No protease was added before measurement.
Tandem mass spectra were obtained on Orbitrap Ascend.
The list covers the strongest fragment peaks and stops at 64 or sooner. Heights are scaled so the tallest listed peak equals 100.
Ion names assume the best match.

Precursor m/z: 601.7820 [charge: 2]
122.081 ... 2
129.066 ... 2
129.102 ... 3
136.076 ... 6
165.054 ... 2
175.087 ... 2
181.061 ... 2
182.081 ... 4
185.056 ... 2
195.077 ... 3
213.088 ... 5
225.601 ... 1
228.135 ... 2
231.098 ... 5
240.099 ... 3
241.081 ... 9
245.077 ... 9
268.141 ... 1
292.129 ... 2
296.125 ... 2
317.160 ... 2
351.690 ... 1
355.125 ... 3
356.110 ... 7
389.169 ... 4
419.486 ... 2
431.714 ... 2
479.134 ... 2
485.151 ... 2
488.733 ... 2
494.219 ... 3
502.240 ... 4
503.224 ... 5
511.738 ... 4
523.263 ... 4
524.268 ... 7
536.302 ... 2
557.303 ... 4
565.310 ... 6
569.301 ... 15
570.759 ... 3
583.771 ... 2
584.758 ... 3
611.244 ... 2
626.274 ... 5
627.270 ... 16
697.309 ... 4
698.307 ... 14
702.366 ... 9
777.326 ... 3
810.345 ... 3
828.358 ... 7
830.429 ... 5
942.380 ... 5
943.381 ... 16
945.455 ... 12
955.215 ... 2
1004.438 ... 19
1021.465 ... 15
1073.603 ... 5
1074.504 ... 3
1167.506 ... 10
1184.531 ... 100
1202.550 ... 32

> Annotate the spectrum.
182.081 → y(1) +Y
296.125 → y(2) +N
565.310 → y(4) +RI
702.366 → y(5) +H
351.690 → y(5)^2+
830.429 → y(6) +Q
945.455 → y(7) +D
1074.504 → y(8) +E
240.099 → b(2)-H2O
241.081 → b(2)-NH3
355.125 → b(3)-H2O
356.110 → b(3)-NH3
777.326 → b(6)-NH3
389.169 → b(6)-NH3^2+
502.240 → b(8)-H2O^2+
1202.550 → p
136.076 → Y immonium

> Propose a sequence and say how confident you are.
QEDQHRINY (high, 99%)

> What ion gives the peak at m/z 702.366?
m/z 702.366 is labelled y(5), which refers to the last 5 residues (HRINY), charge 1+.

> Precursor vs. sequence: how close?
From the calculated m/z, 601.7811, an error of +1.5 ppm follows.

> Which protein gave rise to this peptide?
Neuroguidin (NGDN, Q8NEJ9), residues 233 to 241.

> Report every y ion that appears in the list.
y1, y2, y4, y5, y6, y7 and y8.